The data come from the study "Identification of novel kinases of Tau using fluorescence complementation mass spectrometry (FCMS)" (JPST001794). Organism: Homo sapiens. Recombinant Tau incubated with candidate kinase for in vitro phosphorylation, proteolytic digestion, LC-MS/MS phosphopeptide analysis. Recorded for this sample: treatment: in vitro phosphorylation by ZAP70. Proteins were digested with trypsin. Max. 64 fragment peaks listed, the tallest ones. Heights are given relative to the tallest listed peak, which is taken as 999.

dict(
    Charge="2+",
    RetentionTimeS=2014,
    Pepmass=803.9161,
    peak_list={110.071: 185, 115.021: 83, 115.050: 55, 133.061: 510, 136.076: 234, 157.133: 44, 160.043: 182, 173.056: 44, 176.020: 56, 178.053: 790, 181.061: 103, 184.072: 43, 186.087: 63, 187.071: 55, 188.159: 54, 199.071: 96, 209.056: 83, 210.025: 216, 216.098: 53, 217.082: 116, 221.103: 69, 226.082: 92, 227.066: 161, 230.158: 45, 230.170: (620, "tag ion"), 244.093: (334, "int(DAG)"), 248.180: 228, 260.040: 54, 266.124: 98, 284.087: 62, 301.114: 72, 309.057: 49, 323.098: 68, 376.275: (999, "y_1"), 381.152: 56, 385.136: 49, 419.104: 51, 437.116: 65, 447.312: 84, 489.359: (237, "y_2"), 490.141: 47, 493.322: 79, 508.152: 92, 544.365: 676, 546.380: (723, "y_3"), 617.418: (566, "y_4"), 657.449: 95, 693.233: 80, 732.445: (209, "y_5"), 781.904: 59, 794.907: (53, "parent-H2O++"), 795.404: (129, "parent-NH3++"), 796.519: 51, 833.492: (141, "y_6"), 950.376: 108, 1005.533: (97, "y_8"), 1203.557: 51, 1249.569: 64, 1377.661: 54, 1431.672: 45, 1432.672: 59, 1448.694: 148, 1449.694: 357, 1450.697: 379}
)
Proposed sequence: (+229.16)-DQEGDTDAGLK(+229.16)
Chance of being right: 99%
Close rivals: none close
Chemical formula: C61[13C]8H113N15[15N]2O26
Matched intensity: 38%
Taxon: Homo sapiens
Specificity: one end was not made by the enzyme